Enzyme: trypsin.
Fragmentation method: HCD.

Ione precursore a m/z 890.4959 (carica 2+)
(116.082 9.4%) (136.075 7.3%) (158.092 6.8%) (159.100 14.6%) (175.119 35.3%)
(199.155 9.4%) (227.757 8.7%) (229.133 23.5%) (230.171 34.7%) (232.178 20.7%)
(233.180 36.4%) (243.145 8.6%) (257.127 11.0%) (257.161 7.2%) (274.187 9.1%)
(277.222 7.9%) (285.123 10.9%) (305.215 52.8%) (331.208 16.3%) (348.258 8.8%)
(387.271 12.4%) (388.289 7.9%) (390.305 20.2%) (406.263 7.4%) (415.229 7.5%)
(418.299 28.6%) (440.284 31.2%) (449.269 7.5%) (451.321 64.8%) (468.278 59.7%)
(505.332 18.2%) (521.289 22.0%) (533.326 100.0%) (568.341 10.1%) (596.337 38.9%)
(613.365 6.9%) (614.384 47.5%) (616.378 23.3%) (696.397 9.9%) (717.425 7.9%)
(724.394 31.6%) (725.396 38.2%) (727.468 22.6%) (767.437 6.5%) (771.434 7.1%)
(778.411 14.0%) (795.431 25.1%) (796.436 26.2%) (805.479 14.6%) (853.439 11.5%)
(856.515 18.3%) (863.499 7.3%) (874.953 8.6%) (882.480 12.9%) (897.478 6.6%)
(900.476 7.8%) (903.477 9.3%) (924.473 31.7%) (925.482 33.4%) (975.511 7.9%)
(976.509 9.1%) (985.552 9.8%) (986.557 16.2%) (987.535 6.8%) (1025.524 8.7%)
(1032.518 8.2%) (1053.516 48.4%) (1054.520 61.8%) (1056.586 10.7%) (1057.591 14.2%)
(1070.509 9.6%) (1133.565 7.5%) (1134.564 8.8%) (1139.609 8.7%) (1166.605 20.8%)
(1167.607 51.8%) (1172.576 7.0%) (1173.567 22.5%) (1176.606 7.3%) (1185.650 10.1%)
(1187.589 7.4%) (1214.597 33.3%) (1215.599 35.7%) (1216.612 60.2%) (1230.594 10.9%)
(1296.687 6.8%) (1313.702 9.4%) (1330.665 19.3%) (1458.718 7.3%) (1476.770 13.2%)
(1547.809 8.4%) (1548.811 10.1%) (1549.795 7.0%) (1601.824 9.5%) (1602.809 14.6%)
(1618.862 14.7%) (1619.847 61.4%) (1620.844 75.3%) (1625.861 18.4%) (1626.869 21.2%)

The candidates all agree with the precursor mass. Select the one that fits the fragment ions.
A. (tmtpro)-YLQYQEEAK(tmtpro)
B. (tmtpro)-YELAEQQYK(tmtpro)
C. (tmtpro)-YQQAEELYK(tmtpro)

Option C: (tmtpro)-YQQAEELYK(tmtpro).

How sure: 99%
Peak annotations:
136.08  Y immonium
305.22  tag ion
440.28  a1+
451.32  y1+
468.28  b1+
568.34  a2+
596.34  b2+
614.38  y2+
696.40  a3+
724.39  b3+
727.47  y3+
767.44  a4+
778.41  b4-NH3+
795.43  b4+
856.52  y4+
924.47  b5+
925.48  b5+ isotope
985.55  y5+
1025.52  a6+
1053.52  b6+
1054.52  b6+ isotope
1056.59  y6+
1057.59  y6+ isotope
1166.61  b7+